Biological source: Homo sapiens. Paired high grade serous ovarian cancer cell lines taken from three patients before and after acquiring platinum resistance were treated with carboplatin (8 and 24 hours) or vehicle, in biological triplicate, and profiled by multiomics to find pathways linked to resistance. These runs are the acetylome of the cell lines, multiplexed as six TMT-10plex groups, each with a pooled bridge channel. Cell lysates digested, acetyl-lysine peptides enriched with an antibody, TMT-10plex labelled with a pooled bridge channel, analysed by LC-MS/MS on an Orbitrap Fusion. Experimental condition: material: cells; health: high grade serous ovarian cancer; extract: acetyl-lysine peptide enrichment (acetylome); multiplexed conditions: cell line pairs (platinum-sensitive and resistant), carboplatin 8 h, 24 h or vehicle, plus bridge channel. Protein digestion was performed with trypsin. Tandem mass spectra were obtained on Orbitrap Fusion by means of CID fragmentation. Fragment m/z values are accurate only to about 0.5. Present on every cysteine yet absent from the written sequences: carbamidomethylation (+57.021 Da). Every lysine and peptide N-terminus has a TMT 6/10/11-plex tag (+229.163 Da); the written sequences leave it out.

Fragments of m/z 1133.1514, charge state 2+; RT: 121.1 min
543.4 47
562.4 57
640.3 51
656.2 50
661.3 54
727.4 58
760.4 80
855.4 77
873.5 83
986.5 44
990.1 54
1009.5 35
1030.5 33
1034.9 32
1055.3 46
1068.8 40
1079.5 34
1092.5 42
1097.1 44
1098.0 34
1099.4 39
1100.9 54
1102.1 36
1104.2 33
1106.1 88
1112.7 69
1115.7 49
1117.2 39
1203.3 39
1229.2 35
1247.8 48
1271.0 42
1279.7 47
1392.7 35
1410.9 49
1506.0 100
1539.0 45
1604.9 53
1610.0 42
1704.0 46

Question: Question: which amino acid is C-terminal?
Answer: The residue is lysine (K).

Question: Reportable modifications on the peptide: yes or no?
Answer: Negative.

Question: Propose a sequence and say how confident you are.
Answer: {"NAQLAQYNFILVVGEK": 0.99}

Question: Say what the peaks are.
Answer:
mz,ion
543.4,b3
562.4,y3
656.2,b4
661.3,y4
727.4,b5
760.4,y5
855.4,b6
873.5,y6
986.5,y7
1247.8,y9
1279.7,b9
1392.7,b10
1410.9,y10
1506.0,b11
1539.0,y11
1604.9,b12
1610.0,y12
1704.0,b13

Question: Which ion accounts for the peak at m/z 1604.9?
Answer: It is b12 at m/z 1604.9: the first 12 residues (NAQLAQYNFILV), charge 1+.